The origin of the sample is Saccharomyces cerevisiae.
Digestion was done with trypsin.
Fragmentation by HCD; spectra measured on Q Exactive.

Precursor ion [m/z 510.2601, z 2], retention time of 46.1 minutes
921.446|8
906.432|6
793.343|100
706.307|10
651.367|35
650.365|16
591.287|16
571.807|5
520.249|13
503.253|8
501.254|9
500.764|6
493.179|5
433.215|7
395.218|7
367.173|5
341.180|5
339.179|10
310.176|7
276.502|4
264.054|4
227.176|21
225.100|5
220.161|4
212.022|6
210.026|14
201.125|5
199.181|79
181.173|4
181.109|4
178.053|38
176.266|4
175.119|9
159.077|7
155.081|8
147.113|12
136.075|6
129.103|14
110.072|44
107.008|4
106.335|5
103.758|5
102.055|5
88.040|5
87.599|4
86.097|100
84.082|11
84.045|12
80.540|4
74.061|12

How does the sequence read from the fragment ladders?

In neutral form, the 2+ precursor at m/z 510.2601 has a mass of 1018.506 Da.

y series, read from the C-terminus, beginning at water plus a proton (19.018):
y1 175.119: +156.101 = R
y(n) 433.215: +258.096 = tentatively E + E
y(n) 520.249: +87.034 = S
y(n) 591.287: +71.038 = A
y(n) 706.307: +115.020 = D
y(n) 793.343: +87.036 = S
y(n) 906.432: +113.089 = L/I
Intact peptide (MH+) less the final y ion: 113.08 = L/I

These singly charged ions give only part of the sequence: LLSDAS(258.096 Da)R. Mass does not tell L from I, so L stands for either.

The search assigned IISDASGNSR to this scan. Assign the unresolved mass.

258.096: GNS, 258.096 by calculation
The whole peptide comes to 1018.504 Da, against 1018.506 measured.

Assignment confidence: 99%
Peak assignments: {"y1": 175.119, "y4": 433.215, "y5": 520.249, "y6": 591.287, "y7": 706.307, "y8": 793.343, "y9": 906.432, "b2": 227.176, "a2": 199.181, "prec-18^2": 501.254, "AS internal": 159.077, "IS internal": 201.125, "Imm-L/I": 86.097, "Imm-D": 88.040}